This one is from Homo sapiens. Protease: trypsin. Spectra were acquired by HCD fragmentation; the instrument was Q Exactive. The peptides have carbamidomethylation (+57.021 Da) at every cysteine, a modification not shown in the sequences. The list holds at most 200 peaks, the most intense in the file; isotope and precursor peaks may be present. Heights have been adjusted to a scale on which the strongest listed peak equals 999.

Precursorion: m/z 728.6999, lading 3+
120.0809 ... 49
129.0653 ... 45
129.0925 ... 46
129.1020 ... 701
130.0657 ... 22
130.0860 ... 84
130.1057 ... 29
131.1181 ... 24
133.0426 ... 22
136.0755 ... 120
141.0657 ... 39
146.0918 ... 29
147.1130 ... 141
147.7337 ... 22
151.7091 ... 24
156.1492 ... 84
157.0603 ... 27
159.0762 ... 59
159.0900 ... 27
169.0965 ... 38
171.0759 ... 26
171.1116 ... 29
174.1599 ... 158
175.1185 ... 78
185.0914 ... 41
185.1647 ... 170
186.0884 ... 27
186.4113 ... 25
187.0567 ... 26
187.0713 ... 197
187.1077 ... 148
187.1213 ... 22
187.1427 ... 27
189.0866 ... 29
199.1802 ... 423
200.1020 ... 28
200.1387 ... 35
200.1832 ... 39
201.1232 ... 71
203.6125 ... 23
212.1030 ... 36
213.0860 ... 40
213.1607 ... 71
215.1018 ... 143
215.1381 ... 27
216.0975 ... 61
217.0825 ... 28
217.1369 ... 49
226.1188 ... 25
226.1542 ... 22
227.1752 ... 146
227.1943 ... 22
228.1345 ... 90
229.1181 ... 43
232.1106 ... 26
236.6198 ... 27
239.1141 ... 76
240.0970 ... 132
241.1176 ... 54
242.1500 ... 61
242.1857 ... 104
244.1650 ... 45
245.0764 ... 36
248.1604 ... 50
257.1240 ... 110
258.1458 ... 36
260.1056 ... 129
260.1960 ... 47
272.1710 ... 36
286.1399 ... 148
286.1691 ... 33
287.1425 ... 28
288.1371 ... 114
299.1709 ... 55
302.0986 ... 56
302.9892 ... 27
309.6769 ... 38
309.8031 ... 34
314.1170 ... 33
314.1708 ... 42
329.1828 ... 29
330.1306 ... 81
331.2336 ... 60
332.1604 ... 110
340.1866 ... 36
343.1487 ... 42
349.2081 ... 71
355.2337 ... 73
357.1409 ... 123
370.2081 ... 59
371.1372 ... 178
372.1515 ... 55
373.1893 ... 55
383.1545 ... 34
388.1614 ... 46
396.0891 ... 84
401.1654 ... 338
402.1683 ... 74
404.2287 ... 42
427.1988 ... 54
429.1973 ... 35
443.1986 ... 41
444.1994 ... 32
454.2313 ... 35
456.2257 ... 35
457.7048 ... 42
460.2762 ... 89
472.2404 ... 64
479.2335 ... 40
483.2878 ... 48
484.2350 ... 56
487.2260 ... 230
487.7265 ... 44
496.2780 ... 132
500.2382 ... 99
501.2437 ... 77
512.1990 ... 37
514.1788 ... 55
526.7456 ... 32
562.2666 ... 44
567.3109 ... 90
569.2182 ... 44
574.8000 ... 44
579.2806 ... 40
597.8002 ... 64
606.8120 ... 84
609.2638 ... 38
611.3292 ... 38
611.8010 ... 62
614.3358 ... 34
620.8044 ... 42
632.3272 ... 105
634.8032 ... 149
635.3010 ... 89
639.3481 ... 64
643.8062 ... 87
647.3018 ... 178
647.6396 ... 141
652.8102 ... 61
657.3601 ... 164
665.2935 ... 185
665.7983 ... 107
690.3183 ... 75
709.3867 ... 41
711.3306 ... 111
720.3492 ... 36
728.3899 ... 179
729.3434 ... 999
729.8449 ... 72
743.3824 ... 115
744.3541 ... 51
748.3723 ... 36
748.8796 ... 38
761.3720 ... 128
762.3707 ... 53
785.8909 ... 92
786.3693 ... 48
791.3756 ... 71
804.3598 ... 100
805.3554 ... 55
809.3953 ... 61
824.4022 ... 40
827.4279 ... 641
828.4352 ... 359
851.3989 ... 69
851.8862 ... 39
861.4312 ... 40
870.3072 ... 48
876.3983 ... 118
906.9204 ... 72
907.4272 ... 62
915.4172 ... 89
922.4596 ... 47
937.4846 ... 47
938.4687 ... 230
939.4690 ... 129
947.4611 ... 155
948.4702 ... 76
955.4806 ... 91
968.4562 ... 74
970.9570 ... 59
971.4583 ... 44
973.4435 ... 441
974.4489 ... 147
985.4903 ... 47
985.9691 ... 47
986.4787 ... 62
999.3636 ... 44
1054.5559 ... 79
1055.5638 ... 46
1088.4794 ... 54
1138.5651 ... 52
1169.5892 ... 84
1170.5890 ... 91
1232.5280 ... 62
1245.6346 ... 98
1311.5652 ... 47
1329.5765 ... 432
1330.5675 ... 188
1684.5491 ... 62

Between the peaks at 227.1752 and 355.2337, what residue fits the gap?
The spacing of 128.0585 matches glutamine (Q), whose residue mass is 128.0586.

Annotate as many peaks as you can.
y1-H2O (129.1020); y1-NH3 (130.0860); y1-H2O M+1 (130.1057); y1 (147.1130); a2 (199.1802); a2 M+1 (200.1832); b2 (227.1752); y2-H2O (242.1857); y2 (260.1960); int DEG (302.0986); int EAL (314.1708); y3 (331.2336); b3 (355.2337); int PGSD (357.1409); int LQQ (370.2081); int QML (373.1893); int QQM (388.1614); int DEAL (429.1973); y4 (460.2762); b4 (483.2878); y9 2+ (487.2260); y9 2+ M+1 (487.7265); int PDEGD (514.1788); int PGSDPD (569.2182); b5 (614.3358); y6 (632.3272); y13 2+ (665.2935); y13 2+ M+1 (665.7983); y7 (761.3720); y7 M+1 (762.3707); y15 2+ (785.8909); y16 2+ (851.3989); y8 (876.3983); y17-NH3 2+ (906.9204); y17-NH3 2+ M+1 (907.4272); y17 2+ (915.4172); y18-NH3 2+ (970.9570); y18-NH3 2+ M+1 (971.4583); y9 (973.4435); y9 M+1 (974.4489); y10 (1088.4794); y12 (1232.5280); y13-H2O (1311.5652); y13 (1329.5765)

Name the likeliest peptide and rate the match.
LLQQMLKPGSDPDEGDEALK, very strong, 99%